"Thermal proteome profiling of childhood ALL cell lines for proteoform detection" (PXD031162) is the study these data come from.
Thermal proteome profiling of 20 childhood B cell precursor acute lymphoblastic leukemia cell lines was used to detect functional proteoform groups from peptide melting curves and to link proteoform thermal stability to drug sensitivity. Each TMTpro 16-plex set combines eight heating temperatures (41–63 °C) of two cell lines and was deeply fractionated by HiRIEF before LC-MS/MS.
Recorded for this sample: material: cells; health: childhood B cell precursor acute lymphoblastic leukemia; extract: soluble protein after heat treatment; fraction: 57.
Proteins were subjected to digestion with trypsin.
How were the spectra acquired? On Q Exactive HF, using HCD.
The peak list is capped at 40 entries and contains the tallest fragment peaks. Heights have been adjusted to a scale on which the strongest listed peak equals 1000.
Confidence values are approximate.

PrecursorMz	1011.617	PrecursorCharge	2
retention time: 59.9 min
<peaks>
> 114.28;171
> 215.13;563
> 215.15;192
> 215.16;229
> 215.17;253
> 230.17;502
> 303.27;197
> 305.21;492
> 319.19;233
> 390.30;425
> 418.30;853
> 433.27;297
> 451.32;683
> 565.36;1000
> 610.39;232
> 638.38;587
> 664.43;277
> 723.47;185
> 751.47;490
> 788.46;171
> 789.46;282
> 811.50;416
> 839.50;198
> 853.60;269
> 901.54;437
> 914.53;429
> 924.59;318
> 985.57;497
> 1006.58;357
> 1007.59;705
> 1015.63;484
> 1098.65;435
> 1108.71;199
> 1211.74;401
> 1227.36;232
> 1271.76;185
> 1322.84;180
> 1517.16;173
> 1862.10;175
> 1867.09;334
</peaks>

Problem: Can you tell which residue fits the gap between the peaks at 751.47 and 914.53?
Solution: The residue mass of tyrosine (Y) is 163.06, which matches the gap of 163.06.

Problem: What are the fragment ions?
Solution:
451.32	y(1)+ +K[TMTpro]
565.36	y(2)+ +N
664.43	y(3)+ +V
811.50	y(4)+ +F
924.59	y(5)+ +L
1108.71	y(7)+ +AL
1271.76	y(8)+ +Y
418.30	b(1)+ +[TMTpro]-I
638.38	b(3)+ +GY
751.47	b(4)+ +I
914.53	b(5)+ +Y
985.57	b(6)+ +A
1098.65	b(7)+ +L
1211.74	b(8)+ +L
390.30	a(1)+
610.39	a(3)+
723.47	a(4)+
305.21	tag ion

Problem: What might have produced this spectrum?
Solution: {"[TMTpro]-IGYIYALLFVNK[TMTpro]": "high, 99%"}

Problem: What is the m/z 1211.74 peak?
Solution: m/z 1211.74 represents b(8)+, namely the first 8 residues (IGYIYALL), charge 1+.

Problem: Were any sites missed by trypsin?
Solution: The peptide contains none.